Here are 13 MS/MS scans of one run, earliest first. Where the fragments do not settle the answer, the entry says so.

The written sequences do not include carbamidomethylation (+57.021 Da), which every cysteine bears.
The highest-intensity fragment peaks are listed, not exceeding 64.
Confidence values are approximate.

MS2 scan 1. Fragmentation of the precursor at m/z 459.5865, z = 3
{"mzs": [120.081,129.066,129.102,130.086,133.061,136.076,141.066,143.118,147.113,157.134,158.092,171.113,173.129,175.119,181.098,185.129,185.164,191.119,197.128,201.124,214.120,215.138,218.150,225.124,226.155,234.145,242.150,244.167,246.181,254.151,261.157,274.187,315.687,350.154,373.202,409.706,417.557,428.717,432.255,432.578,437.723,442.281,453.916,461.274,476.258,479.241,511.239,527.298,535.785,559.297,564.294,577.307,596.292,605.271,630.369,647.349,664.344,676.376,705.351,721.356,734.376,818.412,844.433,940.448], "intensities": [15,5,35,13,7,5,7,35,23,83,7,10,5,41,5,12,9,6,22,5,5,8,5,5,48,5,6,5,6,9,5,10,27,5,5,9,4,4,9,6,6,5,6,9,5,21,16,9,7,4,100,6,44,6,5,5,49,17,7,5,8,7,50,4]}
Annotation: nothing assigned
Peptide: unidentified

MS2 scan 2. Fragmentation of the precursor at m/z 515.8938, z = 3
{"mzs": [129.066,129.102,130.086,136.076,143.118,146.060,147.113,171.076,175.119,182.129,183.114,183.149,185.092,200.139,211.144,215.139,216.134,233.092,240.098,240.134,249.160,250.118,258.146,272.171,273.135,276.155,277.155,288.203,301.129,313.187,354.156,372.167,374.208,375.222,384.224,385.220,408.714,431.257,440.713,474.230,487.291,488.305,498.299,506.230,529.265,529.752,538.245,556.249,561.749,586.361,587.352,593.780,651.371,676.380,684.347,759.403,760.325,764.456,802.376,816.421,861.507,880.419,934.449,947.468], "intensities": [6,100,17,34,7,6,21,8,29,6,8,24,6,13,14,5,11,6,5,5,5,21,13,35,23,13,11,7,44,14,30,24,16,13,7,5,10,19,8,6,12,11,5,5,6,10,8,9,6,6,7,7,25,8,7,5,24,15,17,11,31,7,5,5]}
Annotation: nothing assigned
Peptide: no confident match

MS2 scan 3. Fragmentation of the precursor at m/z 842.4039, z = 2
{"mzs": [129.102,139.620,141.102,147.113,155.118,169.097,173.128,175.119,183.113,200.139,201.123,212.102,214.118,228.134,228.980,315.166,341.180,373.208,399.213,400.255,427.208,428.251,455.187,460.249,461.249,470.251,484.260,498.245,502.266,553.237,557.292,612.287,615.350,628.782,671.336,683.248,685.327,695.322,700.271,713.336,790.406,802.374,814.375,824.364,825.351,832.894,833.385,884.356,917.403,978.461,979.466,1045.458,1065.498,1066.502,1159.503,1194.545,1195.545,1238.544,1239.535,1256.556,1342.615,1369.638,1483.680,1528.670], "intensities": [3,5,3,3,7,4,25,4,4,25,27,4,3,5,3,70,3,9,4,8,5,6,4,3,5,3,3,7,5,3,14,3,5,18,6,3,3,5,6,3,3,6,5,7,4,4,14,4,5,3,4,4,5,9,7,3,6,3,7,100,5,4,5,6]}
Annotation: 175.119 -> y1, 183.113 -> b2-NH3, 200.139 -> b2, 461.249 -> y4, 612.287 -> b11^2, 790.406 -> y7, 978.461 -> y9, 1065.498 -> y10, 1194.545 -> y11
Peptide: K[Methyl]GE[Methyl]FESGMSLEGQTR
ID confidence: 30%

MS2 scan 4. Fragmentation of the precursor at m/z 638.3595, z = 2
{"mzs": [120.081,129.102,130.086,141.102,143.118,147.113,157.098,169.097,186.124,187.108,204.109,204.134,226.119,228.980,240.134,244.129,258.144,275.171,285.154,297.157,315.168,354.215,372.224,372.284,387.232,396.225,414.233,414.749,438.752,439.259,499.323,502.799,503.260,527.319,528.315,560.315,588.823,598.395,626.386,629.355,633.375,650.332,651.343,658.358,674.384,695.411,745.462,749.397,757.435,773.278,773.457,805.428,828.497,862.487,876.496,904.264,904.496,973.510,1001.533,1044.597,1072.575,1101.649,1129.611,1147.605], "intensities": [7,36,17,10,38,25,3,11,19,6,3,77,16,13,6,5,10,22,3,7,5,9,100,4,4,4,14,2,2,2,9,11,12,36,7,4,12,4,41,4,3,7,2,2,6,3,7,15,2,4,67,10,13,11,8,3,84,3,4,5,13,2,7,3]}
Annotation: nothing assigned
Peptide: none found

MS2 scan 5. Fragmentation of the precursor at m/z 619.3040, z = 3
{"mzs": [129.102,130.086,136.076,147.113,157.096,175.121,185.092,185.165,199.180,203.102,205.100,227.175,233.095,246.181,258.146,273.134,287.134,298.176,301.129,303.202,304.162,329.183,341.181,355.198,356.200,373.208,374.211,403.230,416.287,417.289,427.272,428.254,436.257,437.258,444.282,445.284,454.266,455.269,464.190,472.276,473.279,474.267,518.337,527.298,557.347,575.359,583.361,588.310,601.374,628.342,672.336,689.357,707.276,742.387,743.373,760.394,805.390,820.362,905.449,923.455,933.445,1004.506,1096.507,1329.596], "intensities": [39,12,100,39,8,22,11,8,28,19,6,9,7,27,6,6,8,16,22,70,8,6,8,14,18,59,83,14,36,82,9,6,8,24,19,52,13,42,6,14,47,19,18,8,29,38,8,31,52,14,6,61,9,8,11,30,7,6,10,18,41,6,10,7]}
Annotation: 136.076 -> immonium Y, 175.121 -> y1, 199.180 -> a2, 227.175 -> b2, 287.134 -> y2-NH3, 304.162 -> y2, 403.230 -> y3, 464.190 -> int(YHY), 474.267 -> y4, 527.298 -> b4, 588.310 -> y5, 672.336 -> y6-NH3, 689.357 -> y6, 742.387 -> y7-H2O, 743.373 -> y7-NH3, 760.394 -> y7, 805.390 -> b6, 905.449 -> y8-H2O, 923.455 -> y8, 933.445 -> b7, 1096.507 -> b8, 1329.596 -> y11
Peptide: LIYHYN[Deamidated]QYATNAVER
ID confidence: 85%
Could also be: LIYHYNQ[Deamidated]YATNAVER - 10%
Too few site-determining ions to place the modification firmly.
Molecular formula: C84H122N22O26; Calculated mass: 1854.8901 Da; Explained intensity: 31%

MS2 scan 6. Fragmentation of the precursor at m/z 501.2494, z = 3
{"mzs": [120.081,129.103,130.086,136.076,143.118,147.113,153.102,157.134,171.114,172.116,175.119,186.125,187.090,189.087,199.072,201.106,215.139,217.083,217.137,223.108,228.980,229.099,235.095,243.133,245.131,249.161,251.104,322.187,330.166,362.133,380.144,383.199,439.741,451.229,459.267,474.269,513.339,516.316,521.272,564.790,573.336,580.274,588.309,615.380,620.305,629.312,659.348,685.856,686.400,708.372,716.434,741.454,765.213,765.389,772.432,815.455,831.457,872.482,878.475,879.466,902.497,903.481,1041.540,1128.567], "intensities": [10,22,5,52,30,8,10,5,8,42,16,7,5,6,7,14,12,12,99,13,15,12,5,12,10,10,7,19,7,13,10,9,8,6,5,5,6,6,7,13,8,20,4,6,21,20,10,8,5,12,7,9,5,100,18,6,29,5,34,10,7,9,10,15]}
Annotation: nothing assigned
Peptide: not identified

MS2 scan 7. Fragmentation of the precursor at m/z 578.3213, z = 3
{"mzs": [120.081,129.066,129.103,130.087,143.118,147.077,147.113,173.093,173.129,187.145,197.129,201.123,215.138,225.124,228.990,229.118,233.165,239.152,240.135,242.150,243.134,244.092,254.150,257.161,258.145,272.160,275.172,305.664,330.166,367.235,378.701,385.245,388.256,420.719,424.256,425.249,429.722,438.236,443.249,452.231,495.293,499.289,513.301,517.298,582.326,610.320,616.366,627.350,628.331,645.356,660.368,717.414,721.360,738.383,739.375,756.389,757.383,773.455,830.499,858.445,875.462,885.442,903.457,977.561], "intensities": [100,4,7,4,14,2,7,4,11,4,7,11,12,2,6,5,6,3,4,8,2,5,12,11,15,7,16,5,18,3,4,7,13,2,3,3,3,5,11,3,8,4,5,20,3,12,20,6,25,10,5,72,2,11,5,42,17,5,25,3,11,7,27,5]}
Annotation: 120.081 -> immonium F, 129.066 -> int(GA), 129.103 -> y1-H2O, 130.087 -> y1-NH3, 147.113 -> y1, 173.129 -> int(TV-CO), 187.145 -> int(IT-CO), 197.129 -> int(IT-H2O), 201.123 -> int(TV), 215.138 -> int(IT), 225.124 -> int(EI-H2O), 229.118 -> int(VE), 242.150 -> int(IQ), 243.134 -> int(EI), 244.092 -> int(DQ), 254.150 -> b2-H2O, 257.161 -> y2-H2O, 258.145 -> y2-NH3, 272.160 -> b2, 275.172 -> y2, 305.664 -> b6-H2O^2, 330.166 -> int(TVE), 367.235 -> b3-H2O, 378.701 -> b7^2, 385.245 -> b3, 388.256 -> y3, 424.256 -> b4-H2O, 443.249 -> int(ITVE), 452.231 -> b8^2, 495.293 -> b5-H2O, 499.289 -> y4-H2O, 513.301 -> b5, 517.298 -> y4, 610.320 -> b6-H2O, 616.366 -> y5, 628.331 -> b6, 717.414 -> y6, 738.383 -> b7-H2O, 756.389 -> b7, 830.499 -> y7, 875.462 -> a8, 885.442 -> b8-H2O, 903.457 -> b8, 977.561 -> y8
Peptide: EK[Methyl]LGADQFITVEIQK
ID confidence: 65%
Could also be: E[Methyl]KLGADQFITVEIQK - 20%
Too few site-determining ions to place the modification firmly.

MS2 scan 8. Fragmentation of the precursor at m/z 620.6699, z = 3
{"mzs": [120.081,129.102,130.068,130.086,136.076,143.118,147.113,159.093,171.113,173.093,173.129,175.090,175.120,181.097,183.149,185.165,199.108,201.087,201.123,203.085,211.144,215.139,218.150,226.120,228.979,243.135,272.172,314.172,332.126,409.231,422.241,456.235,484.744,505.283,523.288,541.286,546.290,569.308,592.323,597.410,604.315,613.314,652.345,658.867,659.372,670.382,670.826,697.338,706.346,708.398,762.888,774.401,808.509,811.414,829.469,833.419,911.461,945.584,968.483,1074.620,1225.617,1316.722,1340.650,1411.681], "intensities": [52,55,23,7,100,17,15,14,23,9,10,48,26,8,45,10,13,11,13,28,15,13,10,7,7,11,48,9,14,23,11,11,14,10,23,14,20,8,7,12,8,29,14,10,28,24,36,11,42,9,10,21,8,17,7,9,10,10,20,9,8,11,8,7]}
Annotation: 120.081 -> immonium F, 175.090 -> a2, 201.123 -> y2-NH3, 203.085 -> b2, 218.150 -> y2, 332.126 -> b3, 658.867 -> y11^2, 708.398 -> y12^2, 829.469 -> y14^2, 945.584 -> y8, 1074.620 -> y9, 1316.722 -> y11
Peptide: MAELVNQEFK[Methyl]PLEVKA
ID confidence: 25%
Could also be: MAELVNQEFKPLE[Methyl]VKA - 10%
Too few site-determining ions to place the modification firmly.

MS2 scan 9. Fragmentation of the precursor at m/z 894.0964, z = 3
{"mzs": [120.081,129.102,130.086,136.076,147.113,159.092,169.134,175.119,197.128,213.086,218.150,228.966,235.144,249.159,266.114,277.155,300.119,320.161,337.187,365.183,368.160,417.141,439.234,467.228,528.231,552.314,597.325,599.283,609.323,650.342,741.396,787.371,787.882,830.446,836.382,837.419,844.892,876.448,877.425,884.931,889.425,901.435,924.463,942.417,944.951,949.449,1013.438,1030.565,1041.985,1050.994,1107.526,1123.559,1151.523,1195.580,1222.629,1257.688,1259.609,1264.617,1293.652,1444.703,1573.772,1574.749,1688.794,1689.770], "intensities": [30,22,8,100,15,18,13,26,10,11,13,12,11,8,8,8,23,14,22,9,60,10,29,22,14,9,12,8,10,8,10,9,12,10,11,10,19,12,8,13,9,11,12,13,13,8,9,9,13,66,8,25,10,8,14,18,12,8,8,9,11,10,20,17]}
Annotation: nothing assigned
Peptide: no peptide assigned

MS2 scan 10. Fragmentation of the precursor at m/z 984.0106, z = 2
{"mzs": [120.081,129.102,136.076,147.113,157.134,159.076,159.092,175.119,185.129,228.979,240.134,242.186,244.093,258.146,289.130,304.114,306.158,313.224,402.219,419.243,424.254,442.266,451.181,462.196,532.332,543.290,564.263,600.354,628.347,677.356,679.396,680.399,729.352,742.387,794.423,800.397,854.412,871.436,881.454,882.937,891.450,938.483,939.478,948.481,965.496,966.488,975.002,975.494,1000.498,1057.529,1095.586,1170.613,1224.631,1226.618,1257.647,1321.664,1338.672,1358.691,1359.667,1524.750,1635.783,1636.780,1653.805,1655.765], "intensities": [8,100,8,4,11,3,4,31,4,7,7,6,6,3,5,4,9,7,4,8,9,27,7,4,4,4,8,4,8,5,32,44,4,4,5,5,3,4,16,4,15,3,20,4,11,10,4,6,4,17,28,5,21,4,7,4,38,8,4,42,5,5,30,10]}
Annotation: 120.081 -> immonium F, 157.134 -> a2, 159.092 -> immonium W, 175.119 -> y1, 185.129 -> b2, 240.134 -> int(KE-H2O), 242.186 -> int(LK), 244.093 -> int(NE), 258.146 -> int(KE), 289.130 -> y2-NH3, 304.114 -> int(TSD), 306.158 -> y2, 313.224 -> b3, 402.219 -> y3-NH3, 419.243 -> y3, 424.254 -> b4-H2O, 442.266 -> b4, 451.181 -> int(TSDF), 532.332 -> y4, 543.290 -> b9^2, 600.354 -> a5, 628.347 -> b5, 679.396 -> y5, 680.399 -> y5 isotope, 742.387 -> b6, 794.423 -> y6, 854.412 -> b7-NH3, 871.436 -> b7, 881.454 -> y7, 882.937 -> y14-NH3^2, 891.450 -> y14^2, 939.478 -> y15-NH3^2, 975.002 -> precursor-NH3^2, 1095.586 -> y9, 1224.631 -> y10, 1338.672 -> y11, 1524.750 -> y12, 1635.783 -> y13-H2O, 1636.780 -> y13-NH3, 1653.805 -> y13
Peptide: ALKEWNELTSDFIIMR picked at isotope +1
ID confidence: 99%
Molecular formula: C89H140N22O26S; Calculated mass: 1965.0030 Da; Explained intensity: 67%

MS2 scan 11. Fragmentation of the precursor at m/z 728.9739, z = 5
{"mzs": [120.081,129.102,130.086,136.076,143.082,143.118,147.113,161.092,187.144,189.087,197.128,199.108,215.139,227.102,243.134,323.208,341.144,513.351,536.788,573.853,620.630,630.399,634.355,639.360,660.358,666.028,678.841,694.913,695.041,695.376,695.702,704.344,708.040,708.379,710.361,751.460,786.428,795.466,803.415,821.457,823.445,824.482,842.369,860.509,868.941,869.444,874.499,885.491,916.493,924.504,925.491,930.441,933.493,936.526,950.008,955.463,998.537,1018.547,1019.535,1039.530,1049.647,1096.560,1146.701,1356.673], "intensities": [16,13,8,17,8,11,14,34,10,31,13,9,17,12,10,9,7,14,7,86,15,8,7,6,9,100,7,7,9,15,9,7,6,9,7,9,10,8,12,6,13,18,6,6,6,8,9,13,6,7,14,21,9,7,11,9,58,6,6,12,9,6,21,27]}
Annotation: nothing assigned
Peptide: no reliable match

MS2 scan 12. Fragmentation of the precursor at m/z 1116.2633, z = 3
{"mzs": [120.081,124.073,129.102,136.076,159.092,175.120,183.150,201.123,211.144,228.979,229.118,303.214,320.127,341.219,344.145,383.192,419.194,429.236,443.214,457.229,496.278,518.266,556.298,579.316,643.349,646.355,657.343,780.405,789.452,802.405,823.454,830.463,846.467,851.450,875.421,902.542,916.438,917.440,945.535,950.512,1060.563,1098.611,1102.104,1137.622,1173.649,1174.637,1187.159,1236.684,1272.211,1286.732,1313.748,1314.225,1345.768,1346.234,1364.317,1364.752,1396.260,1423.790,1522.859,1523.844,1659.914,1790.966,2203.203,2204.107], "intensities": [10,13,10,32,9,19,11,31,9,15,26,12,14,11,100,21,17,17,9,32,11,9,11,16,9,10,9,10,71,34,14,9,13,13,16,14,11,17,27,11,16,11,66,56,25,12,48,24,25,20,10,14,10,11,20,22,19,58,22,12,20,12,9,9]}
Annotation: 129.102 -> y1-H2O, 201.123 -> a2, 229.118 -> b2, 341.219 -> int(AVVA), 344.145 -> b3, 429.236 -> a4, 457.229 -> b4, 556.298 -> b5, 646.355 -> y6, 657.343 -> b6, 830.463 -> y15^2, 846.467 -> y8, 875.421 -> b8, 945.535 -> y9, 1060.563 -> y10, 1102.104 -> y20^2, 1137.622 -> y21^2, 1173.649 -> y11, 1187.159 -> y22^2, 1236.684 -> y23^2, 1272.211 -> y24^2, 1286.732 -> y12, 1396.260 -> y26^2, 1423.790 -> y13, 1522.859 -> y14, 1659.914 -> y15, 1790.966 -> y16, 2203.203 -> y20
Peptide: DLDIVTM[Oxidation]AVVAPTTLMHVHLLDVTVS[Formyl]SPVTK
ID confidence: 35%
Could also be: DLDIVTM[Oxidation]AVVAPTTLMHVHLLDVTVSS[Formyl]PVTK - 35%; DLDIVTM[Oxidation]AVVAPTTLMHVHLLDVTVSSPVT[Formyl]K - 15%
Too few site-determining ions to place the modification firmly.

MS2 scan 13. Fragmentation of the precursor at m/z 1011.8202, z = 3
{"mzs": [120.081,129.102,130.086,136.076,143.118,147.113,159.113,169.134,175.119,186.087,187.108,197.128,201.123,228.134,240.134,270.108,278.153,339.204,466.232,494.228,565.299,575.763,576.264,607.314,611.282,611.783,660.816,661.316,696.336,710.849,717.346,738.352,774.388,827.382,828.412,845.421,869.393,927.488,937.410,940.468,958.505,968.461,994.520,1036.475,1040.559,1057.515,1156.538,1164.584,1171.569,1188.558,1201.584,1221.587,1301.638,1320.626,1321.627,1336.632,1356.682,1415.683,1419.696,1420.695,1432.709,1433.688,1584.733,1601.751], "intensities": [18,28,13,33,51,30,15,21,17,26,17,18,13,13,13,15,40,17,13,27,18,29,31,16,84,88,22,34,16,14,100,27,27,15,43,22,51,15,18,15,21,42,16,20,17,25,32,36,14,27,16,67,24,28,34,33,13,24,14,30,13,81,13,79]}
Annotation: 129.102 -> y1-H2O, 130.086 -> y1-NH3, 147.113 -> y1, 278.153 -> y2, 494.228 -> y4, 607.314 -> y5, 738.352 -> y6, 869.393 -> y7, 968.461 -> y8, 1057.515 -> b10, 1164.584 -> y10, 1188.558 -> b11, 1301.638 -> b12, 1415.683 -> b13, 1432.709 -> y13, 1584.733 -> b15-NH3, 1601.751 -> b15
Peptide: GDLDNELAK[Methyl]SMLNADPNGPVVMMITDMK
ID confidence: 35%
Could also be: GD[Methyl]LDNELAKSMLNADPNGPVVMMITDMK - 20%; GDLD[Methyl]NELAKSMLNADPNGPVVMMITDMK - 20%; GDLDNE[Methyl]LAKSMLNADPNGPVVMMITDMK - 10%
Too few site-determining ions to place the modification firmly.

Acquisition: Experimental condition: organism: Metallosphaera javensis; material: whole cells; treatment: none (host monoculture). Proteins were cut into peptides with trypsin. Tandem mass spectra were obtained on Orbitrap Exploris 480 by means of HCD fragmentation.